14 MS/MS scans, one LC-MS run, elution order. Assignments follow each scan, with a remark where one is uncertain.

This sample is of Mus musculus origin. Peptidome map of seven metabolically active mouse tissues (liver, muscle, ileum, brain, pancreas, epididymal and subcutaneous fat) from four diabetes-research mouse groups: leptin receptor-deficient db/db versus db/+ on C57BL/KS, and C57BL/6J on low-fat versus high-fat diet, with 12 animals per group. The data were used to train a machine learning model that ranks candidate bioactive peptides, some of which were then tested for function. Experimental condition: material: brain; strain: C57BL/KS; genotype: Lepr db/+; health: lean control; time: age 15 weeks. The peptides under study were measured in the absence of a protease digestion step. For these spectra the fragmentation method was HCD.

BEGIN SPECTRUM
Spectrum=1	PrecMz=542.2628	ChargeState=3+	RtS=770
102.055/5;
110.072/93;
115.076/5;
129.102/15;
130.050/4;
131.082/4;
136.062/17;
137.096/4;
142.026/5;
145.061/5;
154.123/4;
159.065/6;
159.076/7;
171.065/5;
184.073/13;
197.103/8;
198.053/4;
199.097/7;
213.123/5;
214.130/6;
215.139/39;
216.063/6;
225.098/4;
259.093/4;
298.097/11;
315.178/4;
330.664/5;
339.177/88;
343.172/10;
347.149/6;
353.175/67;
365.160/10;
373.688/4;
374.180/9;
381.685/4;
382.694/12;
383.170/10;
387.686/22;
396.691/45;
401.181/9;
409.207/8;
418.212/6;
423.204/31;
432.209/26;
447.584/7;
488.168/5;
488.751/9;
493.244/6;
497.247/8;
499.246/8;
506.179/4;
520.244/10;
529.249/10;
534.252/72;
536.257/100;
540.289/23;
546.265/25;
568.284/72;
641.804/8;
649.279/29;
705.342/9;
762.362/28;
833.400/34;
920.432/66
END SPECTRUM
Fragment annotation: {"534.252": "y(4)", "649.279": "y(5) +D", "762.362": "y(6) +L", "381.685": "y(6)²⁺", "833.400": "y(7) +A", "920.432": "y(8) +S", "529.249": "y(9)²⁺ +H", "641.804": "y(12)²⁺ +PGA", "214.130": "b(2) +GR", "343.172": "b(3) +E", "497.247": "b(5) +PG", "568.284": "b(6) +A", "705.342": "b(7) +H", "353.175": "b(7)²⁺", "396.691": "b(8)²⁺ +S", "432.209": "b(9)²⁺ +A", "488.751": "b(10)²⁺ +L", "546.265": "b(11)²⁺ +D", "130.050": "y(1)-H2O", "259.093": "y(2)-H2O", "520.244": "y(9)-H2O²⁺", "197.103": "b(2)-NH3", "387.686": "b(8)-H2O²⁺", "315.178": "a(3)", "540.289": "a(6)", "536.257": "precursor-H2O³⁺", "131.082": "int SA-CO", "159.076": "int SA", "225.098": "int HS", "102.055": "E immonium", "110.072": "H immonium"}
Top hit: GREPGAHSALDTREE
Probability: 0.99
Close rivals: nothing close

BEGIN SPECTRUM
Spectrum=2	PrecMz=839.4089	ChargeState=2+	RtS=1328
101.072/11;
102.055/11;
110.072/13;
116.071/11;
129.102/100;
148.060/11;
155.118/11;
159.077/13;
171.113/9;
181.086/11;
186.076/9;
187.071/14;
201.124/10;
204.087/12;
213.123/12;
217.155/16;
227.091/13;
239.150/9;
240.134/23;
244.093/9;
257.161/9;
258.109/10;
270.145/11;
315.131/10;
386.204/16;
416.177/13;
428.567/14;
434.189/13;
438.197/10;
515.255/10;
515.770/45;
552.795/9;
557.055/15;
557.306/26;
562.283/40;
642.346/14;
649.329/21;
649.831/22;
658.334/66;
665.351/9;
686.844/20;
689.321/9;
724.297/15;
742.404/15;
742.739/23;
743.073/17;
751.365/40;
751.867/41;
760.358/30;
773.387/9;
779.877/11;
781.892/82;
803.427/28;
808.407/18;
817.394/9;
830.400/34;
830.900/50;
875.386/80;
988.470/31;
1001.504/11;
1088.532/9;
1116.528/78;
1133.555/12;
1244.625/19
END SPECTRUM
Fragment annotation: {"434.189": "y(5)", "562.283": "y(6) +K", "803.427": "y(8) +LQ", "781.892": "y(15)²⁺", "689.321": "b(6)", "760.358": "b(7) +A", "875.386": "b(8) +D", "438.197": "b(8)²⁺", "988.470": "b(9) +L", "1116.528": "b(10) +Q", "1244.625": "b(11) +K", "658.334": "b(12)²⁺ +A", "686.844": "b(13)²⁺ +G", "751.365": "b(14)²⁺ +E", "779.877": "b(15)²⁺ +G", "102.055": "y(1)-H2O", "159.077": "y(2)-H2O", "416.177": "y(5)-H2O", "649.329": "b(12)-H2O²⁺", "1088.532": "a(10)", "830.400": "precursor-H2O²⁺", "830.900": "precursor-NH3²⁺", "187.071": "int AD", "244.093": "int GEG", "257.161": "int QK", "258.109": "int AGE", "315.131": "int AGEG", "386.204": "int KAGE", "101.072": "Q immonium", "649.831": "b(12)-H2O²⁺ isotope", "751.867": "b(14)²⁺ isotope"}
Top hit: DTRNTTADLQKAGEGT
Probability: 0.99
Close rivals: nothing close

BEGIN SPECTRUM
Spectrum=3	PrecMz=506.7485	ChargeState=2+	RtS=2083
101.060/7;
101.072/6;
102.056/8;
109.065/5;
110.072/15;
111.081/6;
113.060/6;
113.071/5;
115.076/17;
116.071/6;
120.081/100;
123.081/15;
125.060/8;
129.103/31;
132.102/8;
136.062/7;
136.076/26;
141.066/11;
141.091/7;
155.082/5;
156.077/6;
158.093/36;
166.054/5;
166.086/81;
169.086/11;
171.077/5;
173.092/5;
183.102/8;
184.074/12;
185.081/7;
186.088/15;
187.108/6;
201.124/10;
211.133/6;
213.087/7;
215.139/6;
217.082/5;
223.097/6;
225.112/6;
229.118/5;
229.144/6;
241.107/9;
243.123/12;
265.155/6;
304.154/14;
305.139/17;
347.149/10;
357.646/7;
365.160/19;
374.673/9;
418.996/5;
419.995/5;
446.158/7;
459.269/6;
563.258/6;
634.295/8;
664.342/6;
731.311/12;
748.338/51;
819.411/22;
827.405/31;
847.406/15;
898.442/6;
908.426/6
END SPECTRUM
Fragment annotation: {"166.086": "y(1) +F", "265.155": "y(2) +V", "664.342": "y(5) +REN", "827.405": "y(6) +Y", "898.442": "y(7) +A", "186.088": "b(2) +NA", "634.295": "b(5) +YRE", "748.338": "b(6) +N", "374.673": "b(6)²⁺", "847.406": "b(7) +V", "731.311": "b(6)-NH3", "158.093": "a(2)", "819.411": "a(7)", "563.258": "int YREN", "102.056": "E immonium", "120.081": "F immonium", "136.076": "Y immonium"}
Top hit: NAYRENVF
Probability: 0.99
Close rivals: nothing close

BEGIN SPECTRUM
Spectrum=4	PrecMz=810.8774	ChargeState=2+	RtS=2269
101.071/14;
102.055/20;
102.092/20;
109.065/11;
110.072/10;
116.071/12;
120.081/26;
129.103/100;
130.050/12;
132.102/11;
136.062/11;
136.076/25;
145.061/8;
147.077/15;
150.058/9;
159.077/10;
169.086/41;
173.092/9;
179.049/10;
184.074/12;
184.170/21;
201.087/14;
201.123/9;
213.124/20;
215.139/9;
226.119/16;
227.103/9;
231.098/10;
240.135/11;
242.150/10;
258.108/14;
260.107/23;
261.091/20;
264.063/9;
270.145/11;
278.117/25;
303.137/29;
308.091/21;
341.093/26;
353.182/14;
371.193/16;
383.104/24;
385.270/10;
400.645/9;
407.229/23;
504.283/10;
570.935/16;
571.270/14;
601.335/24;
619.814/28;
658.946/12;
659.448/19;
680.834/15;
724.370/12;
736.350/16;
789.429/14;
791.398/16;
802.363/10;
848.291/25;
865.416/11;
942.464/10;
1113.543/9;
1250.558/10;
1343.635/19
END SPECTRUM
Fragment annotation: {"150.058": "y(1) +M", "278.117": "y(2) +Q", "1250.558": "y(11)", "242.150": "b(2) +[Acetyl]-AK", "371.193": "b(3) +E", "1113.543": "b(10)", "1343.635": "b(12) +TE", "736.350": "b(13)²⁺ +Q", "260.107": "y(2)-H2O", "261.091": "y(2)-NH3", "353.182": "b(3)-H2O", "802.363": "precursor-NH3²⁺", "101.071": "Q immonium", "102.055": "E immonium"}
Top hit: [Acetyl]-AKEGVEKAEETEQM
Probability: 0.90
Close rivals: nothing close

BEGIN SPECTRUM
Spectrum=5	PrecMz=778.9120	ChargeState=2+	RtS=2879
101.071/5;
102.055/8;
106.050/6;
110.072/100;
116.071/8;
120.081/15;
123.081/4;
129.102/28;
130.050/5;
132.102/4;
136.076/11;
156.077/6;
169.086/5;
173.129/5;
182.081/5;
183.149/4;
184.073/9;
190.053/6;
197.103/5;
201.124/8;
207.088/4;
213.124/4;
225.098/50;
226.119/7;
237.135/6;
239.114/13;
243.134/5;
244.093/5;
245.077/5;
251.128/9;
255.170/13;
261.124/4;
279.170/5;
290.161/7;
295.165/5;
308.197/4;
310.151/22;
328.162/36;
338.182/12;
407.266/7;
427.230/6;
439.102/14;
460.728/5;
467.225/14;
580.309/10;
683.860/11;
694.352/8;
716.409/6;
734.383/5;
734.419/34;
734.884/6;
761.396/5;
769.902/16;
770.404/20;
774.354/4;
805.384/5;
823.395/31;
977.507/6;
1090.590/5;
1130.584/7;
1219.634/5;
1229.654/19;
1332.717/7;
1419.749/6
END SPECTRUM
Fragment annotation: {"328.162": "y(3) +HTA", "427.230": "y(4) +V", "734.419": "y(7) +PPL", "977.507": "y(9) +NE", "1090.590": "y(10) +L", "1219.634": "y(11) +E", "1332.717": "y(12) +I", "1419.749": "y(13) +S", "225.098": "b(2) +HS", "338.182": "b(3) +I", "467.225": "b(4) +E", "580.309": "b(5) +L", "694.352": "b(6) +N", "823.395": "b(7) +E", "460.728": "b(8)²⁺ +P", "1130.584": "b(10) +PL", "1229.654": "b(11) +V", "683.860": "b(12)²⁺ +H", "734.383": "b(13)²⁺ +T", "310.151": "y(3)-H2O", "716.409": "y(7)-H2O", "207.088": "b(2)-H2O", "805.384": "b(7)-H2O", "197.103": "a(2)", "769.902": "precursor-H2O²⁺", "173.129": "int SI-CO", "201.124": "int SI", "237.135": "int VH", "239.114": "int HT", "243.134": "int IE", "244.093": "int NE", "308.197": "int PPL", "407.266": "int PPLV", "102.055": "E immonium", "110.072": "H immonium", "734.884": "b(13)²⁺ isotope", "770.404": "precursor-H2O²⁺ isotope"}
Top hit: HSIELNEPPLVHTA
Probability: 0.99
Close rivals: nothing close

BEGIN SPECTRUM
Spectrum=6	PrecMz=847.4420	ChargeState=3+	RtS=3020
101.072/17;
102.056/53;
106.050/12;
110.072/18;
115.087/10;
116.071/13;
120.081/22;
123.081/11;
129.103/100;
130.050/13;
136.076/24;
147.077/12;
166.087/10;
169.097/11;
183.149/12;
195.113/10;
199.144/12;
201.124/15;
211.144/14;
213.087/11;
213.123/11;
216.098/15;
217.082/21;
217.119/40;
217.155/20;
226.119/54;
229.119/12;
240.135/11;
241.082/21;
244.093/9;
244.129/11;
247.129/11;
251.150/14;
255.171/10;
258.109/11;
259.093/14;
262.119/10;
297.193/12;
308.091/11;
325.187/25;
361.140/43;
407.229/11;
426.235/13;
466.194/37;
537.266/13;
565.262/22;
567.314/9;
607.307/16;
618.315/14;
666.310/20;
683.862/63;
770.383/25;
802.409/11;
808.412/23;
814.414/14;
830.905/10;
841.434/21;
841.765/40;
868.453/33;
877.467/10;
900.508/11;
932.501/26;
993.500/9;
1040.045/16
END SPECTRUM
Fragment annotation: {"247.129": "y(2) +EV", "130.050": "b(1) +[Acetyl]-S", "993.500": "b(9)", "868.453": "b(16)²⁺", "932.501": "b(17)²⁺ +K", "1040.045": "b(19)²⁺ +SQ", "229.119": "y(2)-H2O", "102.056": "a(1)", "841.434": "precursor-H2O³⁺", "841.765": "precursor-NH3³⁺", "101.072": "Q immonium", "136.076": "Y immonium"}
Top hit: [Acetyl]-SGLRVYSTSVTGSREIKSQQSEV
Probability: 0.90
Close rivals: nothing close

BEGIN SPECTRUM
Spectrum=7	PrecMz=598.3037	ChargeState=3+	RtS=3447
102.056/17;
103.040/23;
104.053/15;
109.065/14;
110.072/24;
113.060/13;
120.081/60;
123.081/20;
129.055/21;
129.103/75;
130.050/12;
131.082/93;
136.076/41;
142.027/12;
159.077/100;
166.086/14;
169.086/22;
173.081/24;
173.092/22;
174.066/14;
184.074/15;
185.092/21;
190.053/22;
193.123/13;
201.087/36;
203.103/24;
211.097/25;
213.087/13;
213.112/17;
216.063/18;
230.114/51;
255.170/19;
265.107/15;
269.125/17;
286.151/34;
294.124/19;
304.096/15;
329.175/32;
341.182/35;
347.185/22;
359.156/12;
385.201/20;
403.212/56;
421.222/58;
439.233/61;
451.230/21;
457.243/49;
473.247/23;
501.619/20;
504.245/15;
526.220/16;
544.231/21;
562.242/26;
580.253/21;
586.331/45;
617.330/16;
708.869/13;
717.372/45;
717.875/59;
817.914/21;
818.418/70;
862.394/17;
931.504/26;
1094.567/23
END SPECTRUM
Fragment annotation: {"203.103": "y(2) +PS", "473.247": "y(4) +RN", "586.331": "y(5) +I", "717.372": "y(6) +M", "818.418": "y(7) +T", "931.504": "y(8) +L", "1094.567": "y(9) +Y", "717.875": "y(12)²⁺ +PDK", "817.914": "y(14)²⁺ +AE", "159.077": "b(2) +SA", "230.114": "b(3) +A", "359.156": "b(4) +E", "862.394": "b(8)", "185.092": "y(2)-H2O", "708.869": "y(12)-H2O²⁺", "131.082": "a(2)", "173.092": "int AE-CO", "201.087": "int AE", "213.087": "int PD", "341.182": "int PDK", "504.245": "int PDKY", "617.330": "int PDKYL", "102.056": "E immonium", "104.053": "M immonium", "136.076": "Y immonium"}
Top hit: SAAEPDKYLTMIRNPS
Probability: 0.99
Close rivals: nothing close

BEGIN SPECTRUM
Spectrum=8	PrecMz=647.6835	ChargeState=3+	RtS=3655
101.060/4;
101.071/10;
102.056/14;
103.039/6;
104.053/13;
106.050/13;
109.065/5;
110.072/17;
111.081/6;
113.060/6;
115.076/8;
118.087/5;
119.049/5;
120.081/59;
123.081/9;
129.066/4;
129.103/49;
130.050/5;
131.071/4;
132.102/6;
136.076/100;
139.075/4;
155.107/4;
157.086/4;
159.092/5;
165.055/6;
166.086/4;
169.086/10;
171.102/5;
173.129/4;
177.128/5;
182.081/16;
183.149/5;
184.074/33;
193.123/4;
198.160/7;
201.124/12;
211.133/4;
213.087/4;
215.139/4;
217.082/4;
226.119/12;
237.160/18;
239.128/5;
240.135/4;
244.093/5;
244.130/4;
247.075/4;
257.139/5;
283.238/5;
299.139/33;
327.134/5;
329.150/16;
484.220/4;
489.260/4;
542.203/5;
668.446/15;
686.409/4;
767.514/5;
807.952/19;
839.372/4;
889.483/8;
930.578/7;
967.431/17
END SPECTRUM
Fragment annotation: {"118.087": "y(1) +V", "668.446": "y(6)", "767.514": "y(7) +V", "930.578": "y(8) +Y", "686.409": "y(13)²⁺", "807.952": "y(15)²⁺ +NE", "889.483": "y(16)²⁺ +Y", "327.134": "b(2) +YY", "299.139": "a(2)", "102.056": "E immonium", "136.076": "Y immonium"}
Top hit: YYNEAAGNKYVPRAILV
Probability: 0.90
Close rivals: nothing close

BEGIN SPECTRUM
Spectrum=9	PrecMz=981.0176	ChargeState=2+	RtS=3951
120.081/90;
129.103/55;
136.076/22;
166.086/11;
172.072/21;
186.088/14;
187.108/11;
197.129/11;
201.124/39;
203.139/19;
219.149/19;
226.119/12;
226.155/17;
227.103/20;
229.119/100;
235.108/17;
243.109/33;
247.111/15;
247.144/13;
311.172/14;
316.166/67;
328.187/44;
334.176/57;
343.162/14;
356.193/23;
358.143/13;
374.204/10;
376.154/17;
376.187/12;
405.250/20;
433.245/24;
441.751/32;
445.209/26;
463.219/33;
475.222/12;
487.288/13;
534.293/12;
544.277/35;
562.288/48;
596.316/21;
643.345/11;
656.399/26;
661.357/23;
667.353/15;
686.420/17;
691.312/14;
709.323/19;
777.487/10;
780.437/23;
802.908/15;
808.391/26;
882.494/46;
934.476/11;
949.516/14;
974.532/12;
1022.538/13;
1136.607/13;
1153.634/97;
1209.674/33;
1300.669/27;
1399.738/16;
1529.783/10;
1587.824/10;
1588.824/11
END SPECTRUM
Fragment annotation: {"203.139": "y(2) +AL", "374.204": "y(4) +GN", "487.288": "y(5) +I", "686.420": "y(7) +KA", "1153.634": "y(11)", "1300.669": "y(12) +M[Oxidation]", "1399.738": "y(13) +V", "187.108": "b(2) +VS", "334.176": "b(3) +F", "433.245": "b(4) +V", "562.288": "b(5) +E", "661.357": "b(6) +V", "808.391": "b(7) +M[Oxidation]", "1587.824": "b(14)", "356.193": "y(4)-H2O", "1136.607": "y(11)-NH3", "316.166": "b(3)-H2O", "544.277": "b(5)-H2O", "643.345": "b(6)-H2O", "405.250": "a(4)", "534.293": "a(5)", "243.109": "int GNA", "328.187": "int VEV", "358.143": "int EVM[Oxidation]-H2O", "376.154": "int EVM[Oxidation]", "376.187": "int FVE", "463.219": "int SFVE", "475.222": "int VEVM[Oxidation]", "596.316": "int PQNQK", "667.353": "int PQNQKA", "120.081": "F immonium", "1588.824": "b(14) isotope"}
Top hit: VSFVEVM[Oxidation]PQNQKAIGNAL
Probability: 0.99
Close rivals: nothing close

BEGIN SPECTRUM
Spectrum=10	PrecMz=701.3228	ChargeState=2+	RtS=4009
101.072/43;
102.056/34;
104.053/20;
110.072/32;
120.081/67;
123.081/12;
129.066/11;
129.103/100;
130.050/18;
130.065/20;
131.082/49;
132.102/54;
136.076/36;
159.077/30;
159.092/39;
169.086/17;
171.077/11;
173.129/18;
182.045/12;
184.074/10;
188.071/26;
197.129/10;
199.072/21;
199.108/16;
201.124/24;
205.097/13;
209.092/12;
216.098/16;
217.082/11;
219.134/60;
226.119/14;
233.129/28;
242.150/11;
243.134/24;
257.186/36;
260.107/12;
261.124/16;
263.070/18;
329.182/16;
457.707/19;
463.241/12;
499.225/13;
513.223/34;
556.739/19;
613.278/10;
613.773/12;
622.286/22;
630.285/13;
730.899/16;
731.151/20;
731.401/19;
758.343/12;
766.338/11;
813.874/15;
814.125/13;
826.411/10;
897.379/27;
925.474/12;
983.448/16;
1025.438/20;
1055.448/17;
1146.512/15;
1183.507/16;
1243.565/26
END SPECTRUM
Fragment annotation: {"132.102": "y(1) +L", "219.134": "y(2) +S", "983.448": "y(8)", "1146.512": "y(9) +Y", "1243.565": "y(10) +P", "622.286": "y(10)²⁺", "159.077": "b(2) +SA", "1055.448": "b(9)", "1183.507": "b(10) +Q", "201.124": "y(2)-H2O", "329.182": "y(3)-H2O", "613.278": "y(10)-H2O²⁺", "613.773": "y(10)-NH3²⁺", "131.082": "a(2)", "766.338": "int PYMRSM", "101.072": "Q immonium", "104.053": "M immonium", "136.076": "Y immonium"}
Top hit: SAPYMRSMMQSL
Probability: 0.99
Close rivals: nothing close

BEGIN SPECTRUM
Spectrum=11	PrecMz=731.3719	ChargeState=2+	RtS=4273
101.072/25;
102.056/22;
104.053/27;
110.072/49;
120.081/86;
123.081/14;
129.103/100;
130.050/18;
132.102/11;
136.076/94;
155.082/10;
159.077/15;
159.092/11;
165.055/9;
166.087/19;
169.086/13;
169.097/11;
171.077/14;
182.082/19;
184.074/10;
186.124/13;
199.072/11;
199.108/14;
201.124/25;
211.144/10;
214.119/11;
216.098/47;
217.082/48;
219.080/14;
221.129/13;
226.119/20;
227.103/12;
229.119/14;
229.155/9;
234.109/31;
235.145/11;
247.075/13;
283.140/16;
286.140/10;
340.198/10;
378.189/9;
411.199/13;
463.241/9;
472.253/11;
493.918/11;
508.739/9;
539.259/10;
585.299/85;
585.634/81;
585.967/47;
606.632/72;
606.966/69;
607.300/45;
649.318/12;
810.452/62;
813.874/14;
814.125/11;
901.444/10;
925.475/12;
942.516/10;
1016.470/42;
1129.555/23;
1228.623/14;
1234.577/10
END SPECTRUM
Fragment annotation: {"234.109": "y(2) +NT", "901.444": "b(8)", "1016.470": "b(9) +D", "508.739": "b(9)²⁺", "1129.555": "b(10) +I", "1228.623": "b(11) +V", "102.056": "y(1)-H2O", "216.098": "y(2)-H2O", "217.082": "y(2)-NH3", "221.129": "a(2)", "110.072": "H immonium", "120.081": "F immonium"}
Top hit: TFSEHSVLDIVNT
Probability: 0.90
Close rivals: nothing close

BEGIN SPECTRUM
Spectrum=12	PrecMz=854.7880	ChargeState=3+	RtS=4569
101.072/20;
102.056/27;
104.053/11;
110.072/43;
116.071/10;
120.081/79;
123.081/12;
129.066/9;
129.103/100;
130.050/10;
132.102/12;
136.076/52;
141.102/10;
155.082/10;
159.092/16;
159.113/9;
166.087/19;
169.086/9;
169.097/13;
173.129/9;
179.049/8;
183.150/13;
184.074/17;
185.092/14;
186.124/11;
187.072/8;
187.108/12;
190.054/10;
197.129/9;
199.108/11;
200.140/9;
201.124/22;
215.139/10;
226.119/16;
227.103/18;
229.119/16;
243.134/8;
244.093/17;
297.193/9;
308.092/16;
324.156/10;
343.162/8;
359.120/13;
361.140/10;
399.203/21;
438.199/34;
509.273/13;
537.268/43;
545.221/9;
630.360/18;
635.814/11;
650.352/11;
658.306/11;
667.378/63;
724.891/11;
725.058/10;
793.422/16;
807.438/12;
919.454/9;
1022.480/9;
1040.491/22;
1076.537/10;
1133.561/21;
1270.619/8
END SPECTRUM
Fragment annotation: {"807.438": "y(6)", "1076.537": "y(9) +PGD", "1133.561": "y(10) +G", "1270.619": "y(11) +H", "635.814": "y(11)²⁺", "793.422": "y(22)³⁺", "185.092": "b(2) +[Acetyl]-AA", "102.056": "E immonium", "110.072": "H immonium", "136.076": "Y immonium"}
Top hit: [Acetyl]-AAPAKGENLSLVVHGPGDIRLENY
Probability: 0.60
Close rivals: nothing close

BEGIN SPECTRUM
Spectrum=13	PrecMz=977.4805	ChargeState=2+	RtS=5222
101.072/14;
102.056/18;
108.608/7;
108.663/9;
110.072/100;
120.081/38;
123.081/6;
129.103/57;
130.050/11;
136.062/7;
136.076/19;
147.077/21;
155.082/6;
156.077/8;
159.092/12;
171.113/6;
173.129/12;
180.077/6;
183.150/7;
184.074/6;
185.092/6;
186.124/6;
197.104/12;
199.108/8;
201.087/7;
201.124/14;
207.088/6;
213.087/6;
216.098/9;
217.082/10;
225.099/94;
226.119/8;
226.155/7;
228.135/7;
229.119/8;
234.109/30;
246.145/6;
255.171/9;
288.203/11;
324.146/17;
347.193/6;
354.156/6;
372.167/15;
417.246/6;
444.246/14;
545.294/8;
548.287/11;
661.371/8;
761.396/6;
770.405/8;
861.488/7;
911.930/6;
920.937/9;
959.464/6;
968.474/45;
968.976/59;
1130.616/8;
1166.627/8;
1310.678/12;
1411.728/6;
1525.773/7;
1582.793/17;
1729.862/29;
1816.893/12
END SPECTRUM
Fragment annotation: {"288.203": "y(2) +RL", "417.246": "y(3) +E", "548.287": "y(4) +M", "661.371": "y(5) +L", "861.488": "y(7) +SL", "1166.627": "y(10) +GFT", "1310.678": "y(12) +GS", "1411.728": "y(13) +T", "1525.773": "y(15) +GG", "1582.793": "y(16) +G", "1729.862": "y(17) +F", "1816.893": "y(18) +S", "225.099": "b(2) +HS", "372.167": "b(3) +F", "911.930": "b(18)²⁺", "207.088": "b(2)-H2O", "354.156": "b(3)-H2O", "197.104": "a(2)", "968.474": "precursor-H2O²⁺", "968.976": "precursor-NH3²⁺", "173.129": "int SL-CO", "201.124": "int SL", "216.098": "int GGT", "102.056": "E immonium", "110.072": "H immonium", "120.081": "F immonium"}
Top hit: HSFGGGTGSGFTSLLMERL
Probability: 0.99
Close rivals: nothing close

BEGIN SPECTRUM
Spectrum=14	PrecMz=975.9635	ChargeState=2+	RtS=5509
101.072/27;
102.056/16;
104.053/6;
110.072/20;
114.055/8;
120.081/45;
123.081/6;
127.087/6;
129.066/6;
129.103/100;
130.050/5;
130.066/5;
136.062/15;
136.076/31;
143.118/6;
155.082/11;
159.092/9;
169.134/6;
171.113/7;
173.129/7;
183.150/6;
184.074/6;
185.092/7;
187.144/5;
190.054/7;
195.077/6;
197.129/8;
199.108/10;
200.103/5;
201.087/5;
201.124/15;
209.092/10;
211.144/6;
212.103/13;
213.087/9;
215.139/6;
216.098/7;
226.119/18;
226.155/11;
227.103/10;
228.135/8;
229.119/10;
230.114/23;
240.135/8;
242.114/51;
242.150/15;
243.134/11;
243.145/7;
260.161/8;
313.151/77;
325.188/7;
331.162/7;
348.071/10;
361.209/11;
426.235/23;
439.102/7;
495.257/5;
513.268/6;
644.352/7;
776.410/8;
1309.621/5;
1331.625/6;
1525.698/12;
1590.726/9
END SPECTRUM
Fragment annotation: {"260.161": "y(2) +QL", "361.209": "y(3) +T", "776.410": "y(6) +RMQ", "1309.621": "y(10)", "1525.698": "y(12) +SE", "114.055": "b(1) +[Acetyl]-A", "242.114": "b(2) +Q", "313.151": "b(3) +A", "426.235": "b(4) +L", "513.268": "b(5) +S", "1331.625": "b(11)", "1590.726": "b(13) +MQ", "242.150": "y(2)-H2O", "243.134": "y(2)-NH3", "495.257": "b(5)-H2O", "101.072": "Q immonium", "102.056": "E immonium", "104.053": "M immonium", "120.081": "F immonium"}
Top hit: [Acetyl]-AQALSEEEFQRMQTQL
Probability: 0.90
Close rivals: nothing close